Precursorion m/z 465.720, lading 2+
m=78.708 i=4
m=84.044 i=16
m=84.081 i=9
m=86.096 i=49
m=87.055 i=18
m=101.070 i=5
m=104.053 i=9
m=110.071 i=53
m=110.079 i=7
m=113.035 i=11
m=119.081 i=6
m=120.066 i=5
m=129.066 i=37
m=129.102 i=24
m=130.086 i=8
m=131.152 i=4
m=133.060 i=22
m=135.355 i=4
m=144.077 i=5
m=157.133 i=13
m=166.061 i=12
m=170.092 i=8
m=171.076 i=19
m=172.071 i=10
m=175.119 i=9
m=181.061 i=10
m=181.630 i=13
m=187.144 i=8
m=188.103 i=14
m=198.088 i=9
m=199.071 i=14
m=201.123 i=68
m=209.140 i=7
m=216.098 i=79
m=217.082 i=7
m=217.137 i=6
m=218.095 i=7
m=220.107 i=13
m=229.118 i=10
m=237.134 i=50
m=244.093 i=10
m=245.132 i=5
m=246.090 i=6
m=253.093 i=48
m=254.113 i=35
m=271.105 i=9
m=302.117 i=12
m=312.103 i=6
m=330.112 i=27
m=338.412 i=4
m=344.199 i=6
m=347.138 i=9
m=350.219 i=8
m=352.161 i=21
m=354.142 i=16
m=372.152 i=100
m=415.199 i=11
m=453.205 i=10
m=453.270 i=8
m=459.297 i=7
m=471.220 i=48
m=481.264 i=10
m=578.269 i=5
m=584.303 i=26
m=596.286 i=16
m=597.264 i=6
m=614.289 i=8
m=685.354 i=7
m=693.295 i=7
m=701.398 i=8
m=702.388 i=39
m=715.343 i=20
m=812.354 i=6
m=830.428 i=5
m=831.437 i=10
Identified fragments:
- 120.066: y1
- 372.152: y3
- 471.220: y4
- 584.303: y5
- 715.343: y6
- 415.199: y7^2
- 216.098: b2
- 347.138: b3
- 217.082: y2-H2O
- 354.142: y3-H2O
- 453.205: y4-H2O
- 812.354: y7-NH3
- 198.088: b2-H2O
- 199.071: b2-NH3
- 330.112: b3-NH3
- 188.103: a2
- 209.140: int(VH-CO)
- 217.137: int(ML-CO)
- 218.095: int(NM-CO)
- 237.134: int(VH)
- 245.132: int(ML)
- 246.090: int(NM)
- 253.093: int(HD)
- 344.199: int(MLV)
- 350.219: int(LVH)
- 352.161: int(VHD)
- 86.096: Imm-L/I
- 87.055: Imm-N
- 104.053: Imm-M
- 110.071: Imm-H
Sequence: TNMLVHDT, 0.99
Intensity explained: 55% | Cleavages seen: 6 of 7 | From protein: Omega-6 fatty acid desaturase, chloroplastic (FAD6, P46312) | Location: 214-221 | Observed mass: 929.425 Da | Peptide ends: one end was not made by the enzyme | Order not fixed by the main ion series: H6-D7

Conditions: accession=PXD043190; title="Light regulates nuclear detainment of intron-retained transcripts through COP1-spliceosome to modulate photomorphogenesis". Source species: Arabidopsis thaliana. Recorded for this sample: genotype: DCS2 overexpression (YFP tag); treatment: immunoprecipitation bait DCS2 (YFP tag). Enzyme used for proteolysis: trypsin. Instrument: Orbitrap Fusion; fragmentation: HCD.